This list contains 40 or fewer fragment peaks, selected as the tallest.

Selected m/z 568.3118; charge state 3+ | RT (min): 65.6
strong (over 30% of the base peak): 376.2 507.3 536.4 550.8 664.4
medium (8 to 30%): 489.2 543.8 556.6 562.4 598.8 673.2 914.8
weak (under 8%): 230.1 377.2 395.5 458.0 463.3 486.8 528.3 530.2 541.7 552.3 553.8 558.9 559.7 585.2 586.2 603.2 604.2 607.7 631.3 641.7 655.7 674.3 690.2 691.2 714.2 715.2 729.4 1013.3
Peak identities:
376.2	y1+ +K[+229.1629]
489.2	y2+ +I
603.2	y3+ +N
690.2	y4+ +S
559.7	y8++
714.2	b6+
1013.3	b9+ +AEV
507.3	b9++
550.8	b10++ +S
607.7	b11++ +N
664.4	b12++ +I
586.2	y3-NH3+
541.7	b10-H2O++
598.8	b11-H2O++
673.2	y10++ or y4-NH3+
562.4	precursor-H2O+++
377.2	y1+ isotope
691.2	y4+ isotope
Potential peptides: {"TQQQVEAEVSNIK[+229.1629]": "near certain"}
PTMs: a TMT 6/10/11-plex tag on K13; Calculated monoisotopic mass: 1701.9100 Da; Mass error: +2.1 ppm; Backbone bonds with an ion: 6 of 12; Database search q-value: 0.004; Organism: Mus musculus; Residues the ladder does not order: T1-V5, A7-V9

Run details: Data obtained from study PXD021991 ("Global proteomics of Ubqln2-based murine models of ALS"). The study covers Homo sapiens and Mus musculus. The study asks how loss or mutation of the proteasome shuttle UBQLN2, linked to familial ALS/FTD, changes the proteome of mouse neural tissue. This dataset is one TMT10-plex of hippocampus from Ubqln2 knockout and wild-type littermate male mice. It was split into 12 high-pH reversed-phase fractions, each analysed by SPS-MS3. Urea lysis, reduction/alkylation, methanol-chloroform precipitation, LysC/trypsin digestion, TMT10-plex labelling, basic-pH reversed-phase fractionation (12 fractions), nanoLC C18 with SPS-MS3 on an Orbitrap Fusion. Sample conditions: material: hippocampus; tmt channels: Ubqln2 knockout and wild type littermates mixed; method: TMT10-plex SPS-MS3, Orbitrap Fusion; fraction: 5. Proteins were subjected to digestion with trypsin. Fragmentation method: CID. Low-resolution MS/MS; allow 0.5 m/z on fragment masses.